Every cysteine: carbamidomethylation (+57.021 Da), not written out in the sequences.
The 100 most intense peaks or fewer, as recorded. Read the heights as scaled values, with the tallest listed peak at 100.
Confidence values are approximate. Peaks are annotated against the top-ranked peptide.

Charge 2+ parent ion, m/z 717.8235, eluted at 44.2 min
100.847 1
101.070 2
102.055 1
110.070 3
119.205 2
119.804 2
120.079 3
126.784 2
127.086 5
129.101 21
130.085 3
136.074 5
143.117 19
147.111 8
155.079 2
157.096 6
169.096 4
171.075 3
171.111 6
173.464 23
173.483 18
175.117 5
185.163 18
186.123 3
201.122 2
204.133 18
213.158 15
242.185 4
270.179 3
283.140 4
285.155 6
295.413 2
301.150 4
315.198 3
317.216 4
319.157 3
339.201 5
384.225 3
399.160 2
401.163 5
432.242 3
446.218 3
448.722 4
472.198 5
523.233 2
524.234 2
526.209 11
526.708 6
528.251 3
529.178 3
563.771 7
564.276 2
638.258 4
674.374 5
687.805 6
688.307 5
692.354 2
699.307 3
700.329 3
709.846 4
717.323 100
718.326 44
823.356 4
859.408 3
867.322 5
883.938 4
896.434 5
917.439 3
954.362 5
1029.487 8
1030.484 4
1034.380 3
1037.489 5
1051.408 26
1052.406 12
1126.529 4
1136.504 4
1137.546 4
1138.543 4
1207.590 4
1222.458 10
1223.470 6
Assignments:
- 147.111: y1+
- 523.233: y4+
- 638.258: y5+
- 867.322: y7+
- 954.362: y8+
- 1051.408: y9+
- 526.209: y9++
- 213.158: b2+
- 270.179: b3+
- 384.225: b4+
- 129.101: y1-H2O+
- 130.085: y1-NH3+
- 1034.380: y9-NH3+
- 185.163: a2+
- 242.185: a3+
- 285.155: int(LGN)
- 526.708: y9++ isotope
- 1052.406: y9+ isotope
Assignment: VLGNPSNDDMNMK - very strong, 99%
Mass error: +3.2 ppm
Bonds covered: 8 of 12
Protein's organism: Labeo rohita
Neutral mass: 1433.632 Da
Order not shown by the fragments: V1-L2, N7-D8, M10-M12

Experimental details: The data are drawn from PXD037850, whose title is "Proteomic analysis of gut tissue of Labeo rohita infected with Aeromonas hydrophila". Species sampled: Labeo rohita. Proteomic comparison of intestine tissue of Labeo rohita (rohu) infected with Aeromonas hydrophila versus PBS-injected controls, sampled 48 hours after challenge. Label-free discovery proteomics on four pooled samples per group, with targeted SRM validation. Sample details: material: intestine tissue; treatment: vehicle (PBS injection); time: 48 hours post infection. The peptides result from digestion with trypsin. Tandem mass spectra were obtained on Orbitrap Fusion by means of HCD fragmentation.